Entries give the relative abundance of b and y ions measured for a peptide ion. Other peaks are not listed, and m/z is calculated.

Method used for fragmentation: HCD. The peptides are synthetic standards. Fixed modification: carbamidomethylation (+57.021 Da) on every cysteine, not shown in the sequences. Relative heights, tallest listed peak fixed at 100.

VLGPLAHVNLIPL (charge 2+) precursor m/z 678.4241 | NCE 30
m/z 229.155, Int. 100 <y(2)>
m/z 1127.693, Int. 33 <b(11)>
m/z 1014.609, Int. 20 <b(10)>
m/z 787.482, Int. 5 <b(8)>
m/z 901.525, Int. 5 <b(9)>
m/z 688.414, Int. 4 <b(7)>
m/z 213.160, Int. 3 <b(2)>
m/z 451.266, Int. 2 <b(9)^2>
m/z 507.808, Int. 2 <b(10)^2>
m/z 342.239, Int. 1 <y(3)>

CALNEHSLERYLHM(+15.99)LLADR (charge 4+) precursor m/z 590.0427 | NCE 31
m/z 709.365, Int. 100 <y(17)^3>
m/z 232.075, Int. 68 <b(2)>
m/z 474.267, Int. 52 <y(4)>
m/z 175.119, Int. 46 <y(1)>
m/z 671.671, Int. 44 <y(16)^3>
m/z 574.300, Int. 43 <y(9)^2>
m/z 587.351, Int. 43 <y(5)>
m/z 816.930, Int. 41 <y(13)^2>
m/z 590.642, Int. 36 <y(14)^3>
m/z 361.183, Int. 33 <y(3)>
m/z 733.044, Int. 31 <y(18)^3>
m/z 345.159, Int. 24 <b(3)>
m/z 734.387, Int. 21 <y(6)>
m/z 666.329, Int. 18 <b(16)^3>
m/z 743.859, Int. 15 <b(12)^2>
m/z 773.414, Int. 15 <y(12)^2>
m/z 812.388, Int. 15 <b(13)^2>
m/z 633.656, Int. 14 <y(15)^3>
m/z 885.459, Int. 12 <y(14)^2>
m/z 436.226, Int. 11 <y(7)^2>
m/z 541.928, Int. 11 <b(13)^3>
m/z 687.317, Int. 11 <b(11)^2>
m/z 367.697, Int. 10 <y(6)^2>
m/z 628.635, Int. 9 <b(15)^3>
m/z 716.872, Int. 8 <y(11)^2>
m/z 290.146, Int. 3 <y(2)>
m/z 363.155, Int. 3 <b(6)^2>
m/z 294.179, Int. 2 <y(5)^2>

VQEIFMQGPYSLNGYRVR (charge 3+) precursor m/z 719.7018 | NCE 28
m/z 965.486, Int. 100 <y(16)^2>
m/z 844.422, Int. 74 <y(14)^2>
m/z 900.964, Int. 35 <y(15)^2>
m/z 228.134, Int. 32 <b(2)>
m/z 770.888, Int. 31 <y(13)^2>
m/z 357.177, Int. 25 <b(3)>
m/z 641.339, Int. 22 <y(11)^2>
m/z 705.368, Int. 18 <y(12)^2>
m/z 612.828, Int. 6 <y(10)^2>
m/z 1029.515, Int. 6 <y(17)^2>
m/z 175.119, Int. 5 <y(1)>
m/z 876.428, Int. 5 <b(7)>
m/z 470.261, Int. 2 <b(4)>
m/z 617.329, Int. 2 <b(5)>

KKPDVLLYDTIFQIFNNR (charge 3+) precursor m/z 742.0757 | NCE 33
m/z 938.484, Int. 100 <y(7)>
m/z 663.357, Int. 62 <y(5)>
m/z 791.416, Int. 56 <y(6)>
m/z 550.273, Int. 55 <y(4)>
m/z 129.102, Int. 21 <b(2)^2>
m/z 1173.651, Int. 20 <b(10)>
m/z 403.205, Int. 15 <y(3)>
m/z 681.429, Int. 15 <b(6)>
m/z 794.513, Int. 14 <b(7)>
m/z 1051.568, Int. 12 <y(8)>
m/z 587.329, Int. 11 <b(10)^2>
m/z 175.119, Int. 10 <y(1)>
m/z 1286.735, Int. 10 <b(11)>
m/z 257.197, Int. 8 <b(2)>
m/z 536.805, Int. 8 <b(9)^2>
m/z 957.577, Int. 8 <b(8)>
m/z 1152.616, Int. 8 <y(9)>
m/z 1267.643, Int. 7 <y(10)>
m/z 289.162, Int. 6 <y(2)>
m/z 568.345, Int. 6 <b(5)>
m/z 1072.604, Int. 6 <b(9)>
m/z 781.435, Int. 5 <b(13)^2>
m/z 1430.706, Int. 5 <y(11)>
m/z 643.871, Int. 4 <b(11)^2>
m/z 717.406, Int. 4 <b(12)^2>
m/z 1433.804, Int. 4 <b(12)>
m/z 469.277, Int. 3 <b(4)>
m/z 469.746, Int. 3 <y(7)^2>

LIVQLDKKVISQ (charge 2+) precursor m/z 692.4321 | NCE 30
m/z 579.348, Int. 100 <y(10)^2>
m/z 227.175, Int. 85 <b(2)>
m/z 234.108, Int. 72 <y(2)>
m/z 147.076, Int. 65 <y(1)>
m/z 930.562, Int. 29 <y(8)>
m/z 817.478, Int. 26 <y(7)>
m/z 1150.756, Int. 26 <b(10)>
m/z 529.814, Int. 24 <y(9)^2>
m/z 1157.689, Int. 23 <y(10)>
m/z 1058.620, Int. 21 <y(9)>
m/z 1037.672, Int. 20 <b(9)>
m/z 635.890, Int. 17 <y(11)^2>
m/z 702.451, Int. 17 <y(6)>
m/z 326.244, Int. 16 <b(3)>
m/z 454.302, Int. 15 <b(4)>
m/z 575.882, Int. 15 <b(10)^2>
m/z 347.193, Int. 11 <y(3)>
m/z 619.398, Int. 11 <b(11)^2>
m/z 519.340, Int. 10 <b(9)^2>
m/z 574.356, Int. 10 <y(5)>
m/z 938.603, Int. 10 <b(8)>
m/z 682.413, Int. 7 <b(6)>
m/z 567.386, Int. 6 <b(5)>
m/z 1237.788, Int. 4 <b(11)>
m/z 465.785, Int. 3 <y(8)^2>
m/z 810.508, Int. 3 <b(7)>
m/z 446.261, Int. 2 <y(4)>
m/z 469.805, Int. 2 <b(8)^2>

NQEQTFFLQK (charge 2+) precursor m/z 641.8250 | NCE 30
m/z 1040.541, Int. 100 <y(8)>
m/z 243.109, Int. 63 <b(2)>
m/z 147.113, Int. 46 <y(1)>
m/z 911.499, Int. 45 <y(7)>
m/z 783.440, Int. 41 <y(6)>
m/z 535.324, Int. 33 <y(4)>
m/z 682.392, Int. 31 <y(5)>
m/z 388.255, Int. 24 <y(3)>
m/z 275.171, Int. 23 <y(2)>
m/z 372.151, Int. 23 <b(3)>

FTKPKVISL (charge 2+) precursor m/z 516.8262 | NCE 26
m/z 656.434, Int. 100 <y(6)>
m/z 219.134, Int. 70 <y(2)>
m/z 814.519, Int. 57 <b(7)>
m/z 784.529, Int. 43 <y(7)>
m/z 392.768, Int. 33 <y(7)^2>
m/z 249.123, Int. 27 <b(2)>
m/z 451.279, Int. 27 <b(8)^2>
m/z 407.763, Int. 23 <b(7)^2>
m/z 701.434, Int. 20 <b(6)>
m/z 132.102, Int. 13 <y(1)>
m/z 443.292, Int. 13 <y(8)^2>
m/z 332.218, Int. 10 <y(3)>
m/z 885.577, Int. 10 <y(8)>
m/z 901.551, Int. 10 <b(8)>
m/z 377.218, Int. 7 <b(3)>